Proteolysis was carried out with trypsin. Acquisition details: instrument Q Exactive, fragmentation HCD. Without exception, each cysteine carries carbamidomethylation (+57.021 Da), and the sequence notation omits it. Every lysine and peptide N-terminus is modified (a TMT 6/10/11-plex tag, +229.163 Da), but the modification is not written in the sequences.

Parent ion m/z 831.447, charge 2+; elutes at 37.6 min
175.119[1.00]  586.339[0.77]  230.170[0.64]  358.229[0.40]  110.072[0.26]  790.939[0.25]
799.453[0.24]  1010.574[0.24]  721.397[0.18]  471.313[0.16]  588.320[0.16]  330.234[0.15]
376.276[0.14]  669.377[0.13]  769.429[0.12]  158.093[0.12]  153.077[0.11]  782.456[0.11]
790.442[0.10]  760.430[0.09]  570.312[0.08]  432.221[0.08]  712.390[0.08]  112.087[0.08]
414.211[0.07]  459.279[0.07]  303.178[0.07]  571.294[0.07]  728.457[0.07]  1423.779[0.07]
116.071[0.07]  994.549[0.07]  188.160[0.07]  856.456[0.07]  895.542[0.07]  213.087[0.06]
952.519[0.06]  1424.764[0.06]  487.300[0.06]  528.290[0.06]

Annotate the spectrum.
* 175.12 = y1 +R
* 459.28 = y3 +QR
* 588.32 = y4 +E
* 358.23 = b1 +Q
* 471.31 = b2 +L
* 586.34 = b3 +D
* 158.09 = y1-NH3
* 570.31 = y4-H2O
* 571.29 = y4-NH3
* 669.38 = b4-CH4SO
* 895.54 = b6-CH4SO
* 1010.57 = b7-CH4SO
* 1423.78 = b10-CH4SO
* 330.23 = a1
* 414.21 = int EQR
* 112.09 = immonium R-NH3
* 230.17 = tag ion

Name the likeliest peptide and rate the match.
QLDM[Oxidation]ILDEQRR
Probability: 0.99

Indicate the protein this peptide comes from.
Protein ERGIC-53 (Lman1, Q9D0F3), residues 359 to 369.